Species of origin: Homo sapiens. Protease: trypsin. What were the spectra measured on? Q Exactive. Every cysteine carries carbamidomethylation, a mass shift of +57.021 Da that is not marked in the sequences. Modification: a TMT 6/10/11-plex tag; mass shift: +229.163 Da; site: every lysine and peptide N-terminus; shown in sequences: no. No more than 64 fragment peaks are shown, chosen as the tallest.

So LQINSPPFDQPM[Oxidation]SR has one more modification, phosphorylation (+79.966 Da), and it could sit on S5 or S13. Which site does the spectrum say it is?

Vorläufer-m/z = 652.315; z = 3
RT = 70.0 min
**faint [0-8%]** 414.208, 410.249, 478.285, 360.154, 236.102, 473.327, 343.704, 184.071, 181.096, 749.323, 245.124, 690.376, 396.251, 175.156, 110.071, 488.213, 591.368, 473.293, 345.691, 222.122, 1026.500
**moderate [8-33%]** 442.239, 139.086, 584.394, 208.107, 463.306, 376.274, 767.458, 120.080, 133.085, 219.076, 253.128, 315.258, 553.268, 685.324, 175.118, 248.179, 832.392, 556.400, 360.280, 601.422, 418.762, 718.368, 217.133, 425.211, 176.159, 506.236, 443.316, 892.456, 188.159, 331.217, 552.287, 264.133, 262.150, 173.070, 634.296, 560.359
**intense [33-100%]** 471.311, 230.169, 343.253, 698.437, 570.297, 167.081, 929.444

Site = S5; peptide = LQINS[Phospho]PPFDQPM[Oxidation]SR. Checked against y2 at 262.150, y4 at 506.236 and y5 at 634.296: S5 fits, no fit for S13.

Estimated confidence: 0.99
Interpreted peaks: 120.080 is imm F | 175.118 is y1 | 230.169 is tag ion | 245.124 is y2-17 | 262.150 is y2 | 315.258 is a1 | 343.253 is b1 | 360.154 is internal-PFD | 442.239 is y4-64 | 443.316 is a2 | 471.311 is b2 | 488.213 is internal-PFDQ | 506.236 is y4 | 556.400 is a3 | 570.297 is y5-64 | 584.394 is b3 | 634.296 is y5 | 685.324 is y6-64 | 698.437 is b4 | 749.323 is y6 | 767.458 is b5-98 | 832.392 is y7-64 | 929.444 is y8-64 | 1026.500 is y9-64